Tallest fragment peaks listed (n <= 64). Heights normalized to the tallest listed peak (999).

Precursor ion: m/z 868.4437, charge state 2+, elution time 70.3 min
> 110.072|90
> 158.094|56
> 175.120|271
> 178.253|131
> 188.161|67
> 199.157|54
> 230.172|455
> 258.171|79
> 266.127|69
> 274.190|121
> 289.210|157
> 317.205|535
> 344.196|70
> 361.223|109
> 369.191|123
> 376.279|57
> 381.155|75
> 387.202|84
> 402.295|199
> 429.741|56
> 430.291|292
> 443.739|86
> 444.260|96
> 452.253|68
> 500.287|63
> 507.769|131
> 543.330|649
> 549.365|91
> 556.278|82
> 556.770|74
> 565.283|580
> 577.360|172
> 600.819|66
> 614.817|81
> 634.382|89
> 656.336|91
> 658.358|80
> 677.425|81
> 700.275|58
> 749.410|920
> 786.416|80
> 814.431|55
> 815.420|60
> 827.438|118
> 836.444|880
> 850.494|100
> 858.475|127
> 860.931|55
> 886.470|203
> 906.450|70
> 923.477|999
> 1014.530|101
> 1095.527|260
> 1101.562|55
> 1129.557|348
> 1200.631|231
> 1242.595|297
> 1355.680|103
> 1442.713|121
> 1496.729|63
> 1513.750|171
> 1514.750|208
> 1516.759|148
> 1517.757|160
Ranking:
#1 (+229.16)-SIFGDHQDVM(+15.99)SVR (prob. 99%)
PTMs: a TMT 6/10/11-plex tag on the N-terminus and oxidation on M10
Precursor mass error: +9.6 ppm
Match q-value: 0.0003
Source protein: Pyruvate:ferredoxin oxidoreductase (Dhaf_0054, B8FY18)
Species: Desulfitobacterium hafniense
Measured neutral mass: 1734.873 Da
Matched peaks: immonium H = 110.072; y1-17 = 158.094; y1 = 175.120; whole tag = 230.172; int. HQ = 266.127; y2 = 274.190; a1 = 289.210; b1 = 317.205; y3-17 = 344.196; y3 = 361.223; int. DHQ = 381.155; a2 = 402.295; b2 = 430.291; b6(2+) = 443.739; y4-64 = 444.260; b7(2+) = 507.769; y5-64 = 543.330; a3 = 549.365; b8-18(2+) = 556.278; b8-17(2+) = 556.770; b8(2+) = 565.283; b3 = 577.360; b9(2+) = 614.817; b4 = 634.382; y6-64 = 658.358; b5 = 749.410; y7-64 = 786.416; precursor-64(2+) = 836.444; a6 = 858.475; b6 = 886.470; y8-64 = 923.477; b7 = 1014.530; y10-64 = 1095.527; a8 = 1101.562; b8 = 1129.557; y11-64 = 1242.595; y12-64 = 1355.680

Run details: The material is from Desulfitobacterium hafniense DCB-2. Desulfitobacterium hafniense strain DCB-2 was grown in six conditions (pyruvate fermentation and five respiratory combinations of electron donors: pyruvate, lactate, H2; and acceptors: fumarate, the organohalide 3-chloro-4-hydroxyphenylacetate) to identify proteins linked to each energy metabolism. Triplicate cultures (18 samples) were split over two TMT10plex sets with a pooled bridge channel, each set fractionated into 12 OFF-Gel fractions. Cleaved with trypsin. Measured on Orbitrap Fusion Lumos (HCD).